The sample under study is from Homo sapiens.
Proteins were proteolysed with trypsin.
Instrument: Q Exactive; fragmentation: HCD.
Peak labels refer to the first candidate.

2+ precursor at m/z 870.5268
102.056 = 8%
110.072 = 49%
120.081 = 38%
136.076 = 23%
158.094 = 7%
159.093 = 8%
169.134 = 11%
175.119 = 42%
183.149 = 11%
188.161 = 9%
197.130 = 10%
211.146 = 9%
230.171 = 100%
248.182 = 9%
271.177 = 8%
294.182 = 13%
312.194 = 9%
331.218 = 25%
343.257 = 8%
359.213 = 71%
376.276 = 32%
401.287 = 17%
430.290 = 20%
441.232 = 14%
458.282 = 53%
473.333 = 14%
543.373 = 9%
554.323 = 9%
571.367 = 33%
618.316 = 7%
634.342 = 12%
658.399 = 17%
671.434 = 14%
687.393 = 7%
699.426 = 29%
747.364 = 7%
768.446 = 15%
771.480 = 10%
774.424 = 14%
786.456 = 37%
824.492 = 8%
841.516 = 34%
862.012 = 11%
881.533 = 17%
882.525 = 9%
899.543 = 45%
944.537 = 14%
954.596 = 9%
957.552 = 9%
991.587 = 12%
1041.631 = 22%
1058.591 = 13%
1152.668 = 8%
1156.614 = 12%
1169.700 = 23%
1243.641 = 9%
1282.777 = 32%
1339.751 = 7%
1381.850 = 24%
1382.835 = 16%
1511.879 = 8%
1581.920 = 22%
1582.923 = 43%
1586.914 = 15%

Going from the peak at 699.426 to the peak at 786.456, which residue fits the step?
Gap of 87.030 observed, consistent with residue mass 87.032 for serine (S).

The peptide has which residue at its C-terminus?
Arginine (R)

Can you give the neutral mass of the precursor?
1739.039 Da [(m/z − 1.00728) × 2].

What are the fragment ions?
175.119 y1, 401.287 y3, 841.516 y7, 954.596 y8, 1041.631 y9, 1169.700 y10, 1282.777 y11, 1381.850 y12, 359.213 b1, 458.282 b2, 571.367 b3, 699.426 b4, 786.456 b5, 899.543 b6, 158.094 y1-NH3, 271.177 y2-NH3, 824.492 y7-NH3, 1152.668 y10-NH3, 768.446 b5-H2O, 881.533 b6-H2O, 331.218 a1, 430.290 a2, 543.373 a3, 671.434 a4, 862.012 precursor-NH3++, 183.149 int. LP-CO, 211.146 int. LP, 294.182 int. PLT-H2O, 312.194 int. PLT, 441.232 int. PLTE, 554.323 int. PLTEI, 102.056 immonium E, 230.171 whole tag

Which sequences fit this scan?
* (+229.16)-EVLQSLPLTEIIR (99%)

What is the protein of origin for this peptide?
Signal transducer and activator of transcription 2 (STAT2, P52630), residues 634 to 646.